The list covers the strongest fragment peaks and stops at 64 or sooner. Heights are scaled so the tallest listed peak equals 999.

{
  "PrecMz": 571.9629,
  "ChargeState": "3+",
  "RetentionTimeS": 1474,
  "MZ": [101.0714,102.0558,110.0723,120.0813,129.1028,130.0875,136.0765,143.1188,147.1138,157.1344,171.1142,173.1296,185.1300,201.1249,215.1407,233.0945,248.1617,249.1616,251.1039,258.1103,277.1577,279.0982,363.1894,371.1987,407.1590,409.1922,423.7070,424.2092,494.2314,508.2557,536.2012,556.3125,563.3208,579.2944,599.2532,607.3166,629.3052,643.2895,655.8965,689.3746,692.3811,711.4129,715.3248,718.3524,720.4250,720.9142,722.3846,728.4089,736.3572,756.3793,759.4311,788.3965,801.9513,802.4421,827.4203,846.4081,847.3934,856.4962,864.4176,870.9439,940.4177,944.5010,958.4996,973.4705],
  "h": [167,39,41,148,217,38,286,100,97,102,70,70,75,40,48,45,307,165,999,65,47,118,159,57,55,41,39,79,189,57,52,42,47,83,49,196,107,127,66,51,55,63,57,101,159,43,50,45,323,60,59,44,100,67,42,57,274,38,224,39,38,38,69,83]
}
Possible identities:
  AIEKNPSFALAYSM[Oxidation]R (prob. 90%)
Modifications: oxidation on M14
Molecular formula: C76H120N20O23S
Precursor mass error: +6.6 ppm
Intensity explained: 18%
Backbone bonds with an ion: 6 of 14
From protein: Peptidoglycan-binding protein (C3Y92_06160, A0A4P6HJ27)
Precursor neutral mass: 1712.867 Da
Matched peaks: immonium Y (136.08); immonium F (120.08); y5 (643.29); a2 (157.13); y5-CH4SO (579.29); b2 (185.13); b9 (958.50); y6 (756.38); y4-CH4SO (508.26); y6-CH4SO (692.38); b7-H2O (722.38); b5 (556.31); y7 (827.42); y3 (409.19); immonium E (102.06)

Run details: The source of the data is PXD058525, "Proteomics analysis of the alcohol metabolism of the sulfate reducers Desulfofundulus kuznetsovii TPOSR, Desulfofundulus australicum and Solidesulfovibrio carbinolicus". Recorded for this sample: material: cells; genotype: wild type; treatment: electron donor: methanol; dose: 20 mM; medium: sulfate basal medium with cobalt and vitamin B12; time: mid-exponential phase. The enzyme used for digestion was trypsin. Note that the data were acquired on Orbitrap Exploris 480 with HCD fragmentation.